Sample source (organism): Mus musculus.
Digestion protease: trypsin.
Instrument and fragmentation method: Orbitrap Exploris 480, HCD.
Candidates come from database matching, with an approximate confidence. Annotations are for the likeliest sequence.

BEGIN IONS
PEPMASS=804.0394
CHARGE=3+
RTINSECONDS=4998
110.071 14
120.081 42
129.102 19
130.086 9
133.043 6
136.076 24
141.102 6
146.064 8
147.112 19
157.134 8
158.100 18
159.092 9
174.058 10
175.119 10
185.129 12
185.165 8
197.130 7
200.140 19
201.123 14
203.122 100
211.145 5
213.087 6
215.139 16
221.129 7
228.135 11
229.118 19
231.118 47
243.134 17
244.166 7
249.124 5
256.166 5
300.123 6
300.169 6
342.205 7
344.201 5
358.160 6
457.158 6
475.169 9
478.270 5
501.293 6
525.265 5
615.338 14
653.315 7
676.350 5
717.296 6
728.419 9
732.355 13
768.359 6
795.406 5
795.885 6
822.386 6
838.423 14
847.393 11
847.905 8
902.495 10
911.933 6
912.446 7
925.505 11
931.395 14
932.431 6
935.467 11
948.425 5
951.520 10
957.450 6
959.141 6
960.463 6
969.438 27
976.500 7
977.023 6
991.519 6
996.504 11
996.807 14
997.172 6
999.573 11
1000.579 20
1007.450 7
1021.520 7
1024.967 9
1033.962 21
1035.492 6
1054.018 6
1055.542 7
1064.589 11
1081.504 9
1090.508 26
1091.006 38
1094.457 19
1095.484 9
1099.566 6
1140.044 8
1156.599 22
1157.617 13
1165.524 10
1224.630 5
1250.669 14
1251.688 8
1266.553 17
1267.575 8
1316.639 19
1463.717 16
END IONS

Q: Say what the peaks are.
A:
147.112 → y1 +K
478.270 → y4 +SML
615.338 → y5 +H
728.419 → y6 +L
1099.566 → y9 +EEL
1156.599 → y10 +G
1316.639 → y11 +C[Carbamidomethyl]
1463.717 → y12 +F
732.355 → y12²⁺
847.393 → y14²⁺ +TE
911.933 → y15²⁺ +E
969.438 → y16²⁺ +D
1033.962 → y17²⁺ +E
1090.508 → y18²⁺ +I
1140.044 → y19²⁺ +V
231.118 → b2 +MV
344.201 → b3 +I
1094.457 → b9
129.102 → y1-H2O
130.086 → y1-NH3
1024.967 → y17-H2O²⁺
1081.504 → y18-H2O²⁺
203.122 → a2
342.205 → internal VIE
358.160 → internal IED
475.169 → internal EDET
110.071 → immonium H
120.081 → immonium F
133.043 → immonium C(cam)
1091.006 → y18²⁺ 13C

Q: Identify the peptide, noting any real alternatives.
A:
- MVIEDETEFC[Carbamidomethyl]GEELLHSMLK: 99%

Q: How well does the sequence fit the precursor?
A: Theoretical m/z = 804.0374, thus error = +2.5 ppm.

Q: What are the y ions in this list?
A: y1, y4, y5, y6, y9, y10, y11, y12, y14, y15, y16, y17, y18 and y19.